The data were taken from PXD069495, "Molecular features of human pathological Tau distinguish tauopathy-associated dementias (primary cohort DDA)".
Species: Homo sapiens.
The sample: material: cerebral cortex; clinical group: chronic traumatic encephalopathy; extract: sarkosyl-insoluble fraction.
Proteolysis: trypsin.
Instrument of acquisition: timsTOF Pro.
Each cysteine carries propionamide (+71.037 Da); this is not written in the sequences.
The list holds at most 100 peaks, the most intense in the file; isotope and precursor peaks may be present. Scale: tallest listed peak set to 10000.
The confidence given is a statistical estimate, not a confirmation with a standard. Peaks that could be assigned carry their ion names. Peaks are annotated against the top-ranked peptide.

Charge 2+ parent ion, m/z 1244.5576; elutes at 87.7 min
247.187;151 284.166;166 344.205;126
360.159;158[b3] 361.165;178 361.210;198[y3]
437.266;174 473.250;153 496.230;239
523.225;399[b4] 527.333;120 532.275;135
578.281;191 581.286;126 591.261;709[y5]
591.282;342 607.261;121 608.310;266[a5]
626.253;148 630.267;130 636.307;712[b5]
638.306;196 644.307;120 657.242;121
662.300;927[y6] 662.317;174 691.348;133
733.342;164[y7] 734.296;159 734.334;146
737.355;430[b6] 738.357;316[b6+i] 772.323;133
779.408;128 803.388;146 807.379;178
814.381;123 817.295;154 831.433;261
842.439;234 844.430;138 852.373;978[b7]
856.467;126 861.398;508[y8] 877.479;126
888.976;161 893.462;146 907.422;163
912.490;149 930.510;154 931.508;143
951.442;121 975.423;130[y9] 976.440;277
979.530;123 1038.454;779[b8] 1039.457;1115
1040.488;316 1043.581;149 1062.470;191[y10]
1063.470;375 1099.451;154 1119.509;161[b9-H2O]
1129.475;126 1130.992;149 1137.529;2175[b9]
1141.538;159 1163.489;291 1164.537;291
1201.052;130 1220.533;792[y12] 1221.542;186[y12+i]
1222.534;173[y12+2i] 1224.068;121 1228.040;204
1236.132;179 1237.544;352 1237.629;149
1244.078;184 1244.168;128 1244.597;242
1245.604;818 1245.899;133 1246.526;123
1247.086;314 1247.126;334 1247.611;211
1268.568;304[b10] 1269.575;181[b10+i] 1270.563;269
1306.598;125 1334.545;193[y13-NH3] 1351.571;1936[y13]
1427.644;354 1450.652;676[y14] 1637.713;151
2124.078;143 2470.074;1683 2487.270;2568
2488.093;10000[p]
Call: MVEYLTDWVMGTSNQAADDDVK (99%)
Elemental formula: C106H162N26O39S2
Calculated monoisotopic mass: 2487.0934 Da
Mass error: +2.9 ppm
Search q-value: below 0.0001
Residues whose order the peaks leave open: M1-E3, G11-T12, D20-K22